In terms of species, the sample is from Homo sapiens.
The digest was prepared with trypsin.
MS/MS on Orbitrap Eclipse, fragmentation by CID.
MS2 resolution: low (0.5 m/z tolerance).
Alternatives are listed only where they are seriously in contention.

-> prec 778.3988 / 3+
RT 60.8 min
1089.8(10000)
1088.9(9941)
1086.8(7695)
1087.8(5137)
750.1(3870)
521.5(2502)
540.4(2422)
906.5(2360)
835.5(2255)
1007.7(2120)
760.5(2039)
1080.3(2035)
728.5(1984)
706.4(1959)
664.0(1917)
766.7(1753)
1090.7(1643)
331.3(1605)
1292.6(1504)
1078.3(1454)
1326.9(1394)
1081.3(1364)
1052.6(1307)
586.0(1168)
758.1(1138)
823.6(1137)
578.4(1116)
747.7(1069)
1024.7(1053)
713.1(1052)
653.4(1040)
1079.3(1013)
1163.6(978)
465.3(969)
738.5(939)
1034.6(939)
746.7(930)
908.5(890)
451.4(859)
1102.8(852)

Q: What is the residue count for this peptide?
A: 17 residues.

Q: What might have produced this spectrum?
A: (+304.21)-C(+57.02)LQEAQEEGNSILPERR
Conf.: firm, 99%
Alternative assignments: none

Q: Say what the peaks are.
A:
331.3	y2
465.3	b1
521.5	y9^2+
540.4	y4-17
578.4	b2
586.0	y10^2+
653.4	y5-17
706.4	b3
750.1	y13^2+
823.6	b12-18^2+
835.5	b4
906.5	b5
1034.6	b6
1080.3	b16^2+
1163.6	b7
1292.6	b8

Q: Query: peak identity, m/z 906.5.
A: m/z 906.5 = b5; the first 5 residues (CLQEA), charge 1+.

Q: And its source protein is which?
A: Histone-lysine N-methyltransferase SETD2 (SETD2, Q9BYW2), residues 958 to 974.

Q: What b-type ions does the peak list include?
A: b1, b2, b3, b4, b5, b6, b7, b8 and b16.

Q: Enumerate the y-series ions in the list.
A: y2, y9, y10 and y13.